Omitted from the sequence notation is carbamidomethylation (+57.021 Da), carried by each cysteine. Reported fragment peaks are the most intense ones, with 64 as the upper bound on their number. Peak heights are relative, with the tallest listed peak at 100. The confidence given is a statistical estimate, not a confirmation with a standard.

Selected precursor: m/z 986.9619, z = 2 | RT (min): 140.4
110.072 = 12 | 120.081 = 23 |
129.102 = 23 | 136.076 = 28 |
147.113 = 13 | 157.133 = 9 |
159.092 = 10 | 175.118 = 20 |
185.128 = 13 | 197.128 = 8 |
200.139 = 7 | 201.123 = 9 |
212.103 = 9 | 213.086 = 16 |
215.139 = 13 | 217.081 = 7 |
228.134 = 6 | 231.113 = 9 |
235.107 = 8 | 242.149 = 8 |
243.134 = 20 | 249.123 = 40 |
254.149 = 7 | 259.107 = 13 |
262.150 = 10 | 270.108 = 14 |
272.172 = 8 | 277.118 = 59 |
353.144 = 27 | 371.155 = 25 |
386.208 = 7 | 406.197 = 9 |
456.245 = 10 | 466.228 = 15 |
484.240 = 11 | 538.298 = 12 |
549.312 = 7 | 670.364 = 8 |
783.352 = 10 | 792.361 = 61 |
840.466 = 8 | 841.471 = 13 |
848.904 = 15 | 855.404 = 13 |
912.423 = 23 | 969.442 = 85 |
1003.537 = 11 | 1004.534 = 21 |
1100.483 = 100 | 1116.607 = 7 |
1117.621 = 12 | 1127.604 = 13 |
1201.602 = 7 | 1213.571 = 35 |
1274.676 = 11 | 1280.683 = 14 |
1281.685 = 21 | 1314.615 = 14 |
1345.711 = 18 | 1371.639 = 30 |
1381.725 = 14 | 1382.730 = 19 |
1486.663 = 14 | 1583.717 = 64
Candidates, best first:
#1 EFLPDGTIMGGGMEYLSR: 0.99
Mods: none
Molecular formula: C86H133N21O28S2
Matched intensity: 64%
Bonds covered: 13 of 17
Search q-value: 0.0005
Residues whose order the peaks leave open: E1-F2, G12-E14, Y15-L16
Peak identities: 1100.483 [y10] | 969.442 [y9] | 1583.717 [y15] | 792.361 [y15++] | 277.118 [b2] | 249.123 [a2] | 1213.571 [y11] | 1371.639 [y13] | 136.076 [immonium Y] | 371.155 [internal PDGT] | 912.423 [y8] | 120.081 [immonium F] | 175.118 [y1] | 213.086 [internal PD] | 848.904 [y16++] | 270.108 [internal PDG] | 1486.663 [y14] | 1314.615 [y12] | 259.107 [b2-H2O] | 215.139 [internal TI] | 855.404 [y7] | 538.298 [y4] | 484.240 [internal PDGTI] | 783.352 [y15-H2O++] | 262.150 [y2] | 201.123 [internal LS] | 406.197 [internal EYL] | 197.128 [internal TI-H2O]

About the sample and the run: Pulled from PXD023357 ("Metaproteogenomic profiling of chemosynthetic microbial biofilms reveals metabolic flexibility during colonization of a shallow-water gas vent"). Experimental condition: organism: microbial mat metagenome (Epsilon- and Gammaproteobacteria); material: filamentous microbial biofilm; setting: shallow-water marine gas vent, about 3 m depth; extract: total protein, Laemmli buffer and urea, in-gel trypsin digest; method: label-free nanoLC-MS/MS, C18, Q Exactive HF, data-dependent acquisition. The enzyme used for digestion was trypsin.